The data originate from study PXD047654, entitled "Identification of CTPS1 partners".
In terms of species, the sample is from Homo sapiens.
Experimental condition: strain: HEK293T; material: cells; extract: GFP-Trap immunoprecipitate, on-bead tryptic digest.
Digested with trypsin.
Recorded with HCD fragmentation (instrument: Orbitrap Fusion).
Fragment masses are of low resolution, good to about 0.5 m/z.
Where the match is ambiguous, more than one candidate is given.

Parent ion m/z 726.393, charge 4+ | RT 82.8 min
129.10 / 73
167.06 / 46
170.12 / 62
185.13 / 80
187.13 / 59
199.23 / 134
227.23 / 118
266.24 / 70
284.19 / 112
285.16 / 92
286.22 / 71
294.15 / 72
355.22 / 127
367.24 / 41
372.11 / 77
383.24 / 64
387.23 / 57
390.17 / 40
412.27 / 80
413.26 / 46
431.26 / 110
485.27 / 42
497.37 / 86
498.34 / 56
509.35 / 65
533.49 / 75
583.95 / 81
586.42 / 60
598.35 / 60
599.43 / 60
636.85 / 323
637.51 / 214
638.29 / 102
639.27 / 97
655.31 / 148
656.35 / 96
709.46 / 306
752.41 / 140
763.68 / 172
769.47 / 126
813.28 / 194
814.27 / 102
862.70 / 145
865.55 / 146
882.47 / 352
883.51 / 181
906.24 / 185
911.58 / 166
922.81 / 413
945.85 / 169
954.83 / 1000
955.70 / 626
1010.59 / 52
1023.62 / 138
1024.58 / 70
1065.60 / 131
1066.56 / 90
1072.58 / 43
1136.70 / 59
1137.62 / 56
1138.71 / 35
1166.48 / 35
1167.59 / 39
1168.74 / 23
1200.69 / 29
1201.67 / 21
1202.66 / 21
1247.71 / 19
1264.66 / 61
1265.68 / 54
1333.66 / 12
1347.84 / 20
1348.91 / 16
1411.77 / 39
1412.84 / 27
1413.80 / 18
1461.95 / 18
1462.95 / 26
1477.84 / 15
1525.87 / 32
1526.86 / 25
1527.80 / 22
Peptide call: LLQDQGLNIPSVVNFQIISTYKHM[Oxidation]K, 99%
PTMs: oxidation on M24
Formula: C131H212N34O38S
Calculated mass: 2901.5422 Da
Bond coverage: 17 of 24
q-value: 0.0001
From protein: Zinc finger CCCH-type antiviral protein 1-like (ZC3HAV1L, Q96H79)
Position in protein: 221-245
Species: Homo sapiens
Neutral mass: 2901.543 Da
Identified fragments:
y1-18 129.10
a2 199.23
b2 227.23
y2 294.15
b3 355.22
y6^2+ 412.27
y3 431.26
b5 598.35
y16^3+ 636.85
b6 655.31
y12^2+ 763.68
y20^3+ 769.47
y13^2+ 813.28
y14^2+ 862.70
b8-17 865.55
b8 882.47
b8 isotope 883.51
y15^2+ 906.24
y16^2+ 954.83
y8 1023.62
y8 isotope 1024.58
y9 1136.70
y10 1264.66
y11 1411.77
y11 isotope 1412.84
y12 1525.87
y12 isotope 1526.86